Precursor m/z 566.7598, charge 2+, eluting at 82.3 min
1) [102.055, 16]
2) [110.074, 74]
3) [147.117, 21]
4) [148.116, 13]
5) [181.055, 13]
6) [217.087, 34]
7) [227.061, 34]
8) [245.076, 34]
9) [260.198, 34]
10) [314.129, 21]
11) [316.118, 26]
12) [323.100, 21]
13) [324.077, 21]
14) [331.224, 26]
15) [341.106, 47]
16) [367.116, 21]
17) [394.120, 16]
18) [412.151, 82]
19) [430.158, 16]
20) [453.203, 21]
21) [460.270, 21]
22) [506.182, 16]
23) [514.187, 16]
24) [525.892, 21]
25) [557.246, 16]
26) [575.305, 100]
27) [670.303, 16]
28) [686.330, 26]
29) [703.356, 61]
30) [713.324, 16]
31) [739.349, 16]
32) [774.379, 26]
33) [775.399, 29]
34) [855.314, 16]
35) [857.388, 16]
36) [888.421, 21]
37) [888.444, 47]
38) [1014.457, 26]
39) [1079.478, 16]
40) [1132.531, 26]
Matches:
- EDNAQDEAIK: 99%
Modified residues: none | Molecular formula: C45H73N13O21 | Calculated mass: 1131.5044 Da | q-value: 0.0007
Peaks accounted for:
147.12  y1 +K
260.20  y2 +I
331.22  y3 +A
460.27  y4 +E
575.31  y5 +D
703.36  y6 +Q
774.38  y7 +A
888.44  y8 +N
245.08  b2 +ED
430.16  b4 +NA
686.33  y6-NH3
227.06  b2-H2O
341.11  b3-H2O
412.15  b4-H2O
855.31  b8-H2O
102.06  a1
217.09  a2
316.12  DEA internal

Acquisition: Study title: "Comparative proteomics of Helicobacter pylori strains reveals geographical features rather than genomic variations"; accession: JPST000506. Sample conditions: organism: Helicobacter pylori. The peptides come from proteins digested with trypsin.